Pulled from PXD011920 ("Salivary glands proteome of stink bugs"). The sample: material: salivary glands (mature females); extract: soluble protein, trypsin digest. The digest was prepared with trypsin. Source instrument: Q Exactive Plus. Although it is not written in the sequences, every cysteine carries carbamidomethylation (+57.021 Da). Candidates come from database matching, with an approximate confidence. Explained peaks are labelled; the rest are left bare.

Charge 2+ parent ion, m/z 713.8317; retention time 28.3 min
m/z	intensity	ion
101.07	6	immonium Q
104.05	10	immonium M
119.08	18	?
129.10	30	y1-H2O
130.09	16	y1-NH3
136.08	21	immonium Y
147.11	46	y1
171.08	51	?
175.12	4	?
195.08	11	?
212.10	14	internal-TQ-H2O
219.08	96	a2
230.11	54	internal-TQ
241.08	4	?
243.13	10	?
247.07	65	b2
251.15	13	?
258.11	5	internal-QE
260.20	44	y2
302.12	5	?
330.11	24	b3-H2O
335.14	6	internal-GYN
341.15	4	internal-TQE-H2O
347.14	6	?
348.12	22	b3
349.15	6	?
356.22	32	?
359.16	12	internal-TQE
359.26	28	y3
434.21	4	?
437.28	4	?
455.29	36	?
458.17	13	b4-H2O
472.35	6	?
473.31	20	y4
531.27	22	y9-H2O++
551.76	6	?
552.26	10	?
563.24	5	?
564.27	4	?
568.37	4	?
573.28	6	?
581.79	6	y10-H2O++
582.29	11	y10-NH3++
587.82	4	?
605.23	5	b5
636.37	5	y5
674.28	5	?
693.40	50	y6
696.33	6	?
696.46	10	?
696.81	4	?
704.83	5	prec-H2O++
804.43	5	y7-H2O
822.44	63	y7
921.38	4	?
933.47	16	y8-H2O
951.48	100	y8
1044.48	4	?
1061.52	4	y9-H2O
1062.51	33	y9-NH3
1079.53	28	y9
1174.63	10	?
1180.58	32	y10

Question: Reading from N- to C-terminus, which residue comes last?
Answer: Lysine (K)

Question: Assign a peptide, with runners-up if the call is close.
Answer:
- DMTQEEGYNVLK (very high)